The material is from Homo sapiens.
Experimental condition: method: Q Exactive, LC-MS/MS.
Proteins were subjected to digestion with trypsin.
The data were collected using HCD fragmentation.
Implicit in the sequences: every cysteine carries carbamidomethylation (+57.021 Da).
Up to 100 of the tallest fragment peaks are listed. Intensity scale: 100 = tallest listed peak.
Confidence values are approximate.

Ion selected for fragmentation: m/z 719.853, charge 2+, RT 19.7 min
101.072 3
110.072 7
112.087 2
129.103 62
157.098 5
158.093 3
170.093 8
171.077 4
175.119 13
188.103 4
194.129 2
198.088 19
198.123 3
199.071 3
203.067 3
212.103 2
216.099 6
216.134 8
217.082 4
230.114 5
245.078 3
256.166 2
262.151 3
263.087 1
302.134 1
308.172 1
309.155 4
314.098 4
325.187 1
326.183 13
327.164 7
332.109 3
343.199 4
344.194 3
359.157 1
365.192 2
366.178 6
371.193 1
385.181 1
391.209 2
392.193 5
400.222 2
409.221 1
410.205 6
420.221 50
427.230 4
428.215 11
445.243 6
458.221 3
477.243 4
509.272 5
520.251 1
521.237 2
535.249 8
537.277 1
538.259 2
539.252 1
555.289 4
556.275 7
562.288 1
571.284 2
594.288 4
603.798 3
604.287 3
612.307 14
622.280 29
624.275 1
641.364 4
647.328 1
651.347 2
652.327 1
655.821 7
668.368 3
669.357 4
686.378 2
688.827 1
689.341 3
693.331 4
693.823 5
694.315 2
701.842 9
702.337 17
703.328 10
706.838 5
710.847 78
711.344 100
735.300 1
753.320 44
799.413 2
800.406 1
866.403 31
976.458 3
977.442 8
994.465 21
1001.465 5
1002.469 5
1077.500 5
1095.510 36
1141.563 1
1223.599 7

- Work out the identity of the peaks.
  175.119 -> y1 +R; 262.151 -> y2 +S; 420.221 -> y4 +GT; 535.249 -> y5 +D; 622.280 -> y6 +S; 753.320 -> y7 +M; 866.403 -> y8 +L; 994.465 -> y9 +Q; 1095.510 -> y10 +T; 1223.599 -> y11 +K; 612.307 -> y11++; 655.821 -> y12++ +S; 216.099 -> b2 +QS; 344.194 -> b3 +K; 445.243 -> b4 +T; 686.378 -> b6 +QL; 158.093 -> y1-NH3; 976.458 -> y9-H2O; 977.442 -> y9-NH3; 1077.500 -> y10-H2O; 539.252 -> y10-H2O++; 603.798 -> y11-NH3++; 198.088 -> b2-H2O; 199.071 -> b2-NH3; 326.183 -> b3-H2O; 327.164 -> b3-NH3; 427.230 -> b4-H2O; 428.215 -> b4-NH3; 555.289 -> b5-H2O; 556.275 -> b5-NH3; 668.368 -> b6-H2O; 669.357 -> b6-NH3; 799.413 -> b7-H2O; 1001.465 -> b9-H2O; 101.072 -> a1; 188.103 -> a2; 710.847 -> parent-H2O++; 711.344 -> parent-NH3++; 198.123 -> int(SK-H2O); 203.067 -> int(SD); 212.103 -> int(TQ-H2O); 216.134 -> int(SK); 230.114 -> int(TQ); 325.187 -> int(TQL-H2O); 343.199 -> int(TQL); 112.087 -> imm. R-NH3; 1002.469 -> b9-H2O 13C

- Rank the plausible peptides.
    QSKTQLMSDGTSR - 99%

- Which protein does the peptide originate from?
  Alcohol dehydrogenase 6 (ADH6, P28332), residues 118 to 130.